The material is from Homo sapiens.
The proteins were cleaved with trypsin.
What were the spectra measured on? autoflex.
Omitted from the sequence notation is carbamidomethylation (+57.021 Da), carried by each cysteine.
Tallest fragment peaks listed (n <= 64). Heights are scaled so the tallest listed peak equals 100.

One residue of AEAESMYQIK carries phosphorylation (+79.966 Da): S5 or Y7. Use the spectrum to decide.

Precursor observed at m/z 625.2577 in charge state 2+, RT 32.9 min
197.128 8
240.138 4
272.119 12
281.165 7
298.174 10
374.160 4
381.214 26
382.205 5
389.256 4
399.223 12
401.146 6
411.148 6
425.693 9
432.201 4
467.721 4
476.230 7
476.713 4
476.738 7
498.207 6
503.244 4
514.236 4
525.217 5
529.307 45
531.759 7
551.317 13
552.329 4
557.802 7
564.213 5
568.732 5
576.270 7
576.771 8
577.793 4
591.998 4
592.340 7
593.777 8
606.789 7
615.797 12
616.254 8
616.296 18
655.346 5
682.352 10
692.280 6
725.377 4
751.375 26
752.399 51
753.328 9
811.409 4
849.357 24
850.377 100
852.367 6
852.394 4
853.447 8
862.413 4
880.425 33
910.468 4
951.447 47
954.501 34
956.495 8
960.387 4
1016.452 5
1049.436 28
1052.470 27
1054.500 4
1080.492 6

The site that agrees with y4 at 551.317 and y5 at 682.352 is S5 and not Y7. The site turns out to be S5: AEAES(ph)MYQIK.

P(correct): 99%
Fragment assignments:
  551.317 y4
  682.352 y5
  849.357 y6
  1049.436 y8
  525.217 y8++
  272.119 b3
  751.375 y6-H3PO4
  880.425 y7-H3PO4
  960.387 y7-H2O
  951.447 y8-H3PO4
  476.230 y8-H3PO4++
  1080.492 y9-H3PO4
  576.270 p-H3PO4++
  616.254 p-H2O++
  576.771 p-H3PO4++ isotope